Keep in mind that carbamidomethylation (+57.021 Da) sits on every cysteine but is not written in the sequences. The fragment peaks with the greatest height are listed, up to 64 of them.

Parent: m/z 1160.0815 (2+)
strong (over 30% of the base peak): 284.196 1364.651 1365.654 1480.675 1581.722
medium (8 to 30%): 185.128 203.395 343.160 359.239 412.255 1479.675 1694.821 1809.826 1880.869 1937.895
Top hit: ALVVGADLTDPESVAEMFDAIR 0.60
Precursor neutral mass: 2318.148 Da
Ions assigned:
| m/z | ion |
|---|---|
| 359.239 | y(3) |
| 1364.651 | y(12) |
| 1479.675 | y(13) |
| 185.128 | b(2) |
| 284.196 | b(3) |
| 343.160 | int. VGAD |
| 1365.654 | y(12) M+1 |

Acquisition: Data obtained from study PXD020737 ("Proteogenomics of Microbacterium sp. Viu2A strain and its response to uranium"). The biological source of the sample is Microbacterium sp. Sample conditions: strain: Viu2A. For digestion, trypsin was used. Spectra from Q Exactive HF.